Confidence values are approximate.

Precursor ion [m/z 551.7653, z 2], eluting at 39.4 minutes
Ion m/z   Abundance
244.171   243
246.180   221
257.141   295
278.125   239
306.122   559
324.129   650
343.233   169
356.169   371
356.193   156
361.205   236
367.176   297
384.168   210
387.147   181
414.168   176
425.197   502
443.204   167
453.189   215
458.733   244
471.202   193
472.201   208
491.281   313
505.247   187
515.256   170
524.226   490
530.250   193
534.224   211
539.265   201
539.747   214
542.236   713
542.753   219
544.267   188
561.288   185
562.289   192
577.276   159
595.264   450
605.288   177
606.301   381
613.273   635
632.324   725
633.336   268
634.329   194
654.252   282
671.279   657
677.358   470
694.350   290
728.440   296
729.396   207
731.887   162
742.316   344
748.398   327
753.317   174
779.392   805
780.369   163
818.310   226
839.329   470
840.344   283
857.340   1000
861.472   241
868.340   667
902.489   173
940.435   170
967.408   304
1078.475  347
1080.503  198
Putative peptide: EGHFAAEDVK
Certainty: 0.99
PTMs: none
Backbone bonds with an ion: 7 of 9
Neutral mass: 1101.516 Da
Residues whose order the peaks leave open: E1-G2, V9-K10
Peak labels: {"246.180": "y2", "306.122": "b3-H2O", "324.129": "b3", "356.169": "int HFA", "361.205": "y3", "443.204": "a4", "453.189": "b4-H2O", "458.733": "y8 2+", "471.202": "b4", "524.226": "b5-H2O", "542.236": "b5", "542.753": "prec-H2O 2+", "544.267": "y5-NH3", "561.288": "y5", "595.264": "b6-H2O", "613.273": "b6", "632.324": "y6", "742.316": "b7", "779.392": "y7", "839.329": "b8-H2O", "857.340": "b8"}

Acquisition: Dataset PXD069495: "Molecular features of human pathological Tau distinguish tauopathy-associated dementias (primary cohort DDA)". The sample was taken from Homo sapiens. Recorded for this sample: material: cerebral cortex; clinical group: Alzheimer disease; extract: sarkosyl-insoluble fraction. The peptides result from digestion with trypsin. Instrument of acquisition: timsTOF Pro.